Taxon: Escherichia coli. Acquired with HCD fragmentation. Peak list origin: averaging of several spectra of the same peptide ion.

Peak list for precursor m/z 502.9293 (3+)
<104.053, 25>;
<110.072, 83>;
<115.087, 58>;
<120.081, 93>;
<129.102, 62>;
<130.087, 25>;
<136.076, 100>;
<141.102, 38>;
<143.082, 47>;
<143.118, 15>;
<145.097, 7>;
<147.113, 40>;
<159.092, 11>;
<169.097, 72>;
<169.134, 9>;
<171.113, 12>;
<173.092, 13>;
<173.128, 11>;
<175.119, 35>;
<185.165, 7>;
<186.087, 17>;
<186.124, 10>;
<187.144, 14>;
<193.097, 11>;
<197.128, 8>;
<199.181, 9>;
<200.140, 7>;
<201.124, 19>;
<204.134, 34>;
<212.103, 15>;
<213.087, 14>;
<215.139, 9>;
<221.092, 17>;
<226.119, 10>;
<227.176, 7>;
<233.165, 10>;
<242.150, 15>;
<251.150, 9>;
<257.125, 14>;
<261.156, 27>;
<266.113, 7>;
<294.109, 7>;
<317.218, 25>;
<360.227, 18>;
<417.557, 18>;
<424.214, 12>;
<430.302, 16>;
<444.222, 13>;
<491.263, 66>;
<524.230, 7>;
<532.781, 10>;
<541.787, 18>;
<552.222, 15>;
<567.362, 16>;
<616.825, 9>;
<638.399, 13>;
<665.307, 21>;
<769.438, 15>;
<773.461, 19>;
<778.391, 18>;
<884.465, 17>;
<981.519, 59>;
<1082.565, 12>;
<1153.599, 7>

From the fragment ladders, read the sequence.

In neutral form, the 3+ precursor at m/z 502.9293 has a mass of 1505.766 Da.

y series (read from the C-terminus; start 19.018, water plus a proton):
y1 147.113: +128.095 = K
y2 204.134: +57.021 = G
y3 317.218: +113.084 = L/I
y4 430.302: +113.084 = L/I
y5 567.362: +137.060 = H
y6 638.399: +71.037 = A
y7 769.438: +131.039 = M
y8 884.465: +115.027 = D
y9 981.519: +97.054 = P
y10 1082.565: +101.046 = T
y11 1153.599: +71.034 = A
Subtracting the last y ion from MH+: 353.17 = a gap (residues unknown)

Here is the b series, read from the N-terminus and starting from a proton (1.007):
b2 143.082: +142.075 = possibly A + A
b3 257.125: +114.043 = N

Across the two ladders, b 257.125 to the complement of y 1153.599: 97.06 = P

Putting the steps together: {142.075}NPATPDMAHLLGK. This is not a full sequence. I and L are not distinguished.

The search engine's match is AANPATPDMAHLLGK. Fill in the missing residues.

Gap 142.075 -> AA (142.074)
Total: 1505.766 Da calculated, 1505.766 Da from the precursor.

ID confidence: 99%
Peak identities: immonium M (104.053) | immonium H (110.072) | a2 (115.087) | y1-H2O (129.102) | y1-NH3 (130.087) | int. PA-CO (141.102) | b2 (143.082) | int. LG-CO (143.118) | int. AT-CO (145.097) | y1 (147.113) | int. PA (169.097) | int. LG (171.113) | int. AT (173.092) | int. AN (186.087) | y2-H2O (186.124) | int. LL-CO (199.181) | y2 (204.134) | int. NP (212.103) | int. PD (213.087) | int. LL (227.176) | int. HL (251.150) | b3 (257.125) | y3 (317.218) | y12(3+) (417.557) | y4 (430.302) | y9(2+) (491.263) | y10-H2O(2+) (532.781) | y10(2+) (541.787) | int. PDMAH (552.222) | y5 (567.362) | y12-H2O(2+) (616.825) | y6 (638.399) | int. PDMAHL (665.307) | y7 (769.438) | y8 (884.465) | y9 (981.519) | y10 (1082.565) | y11 (1153.599)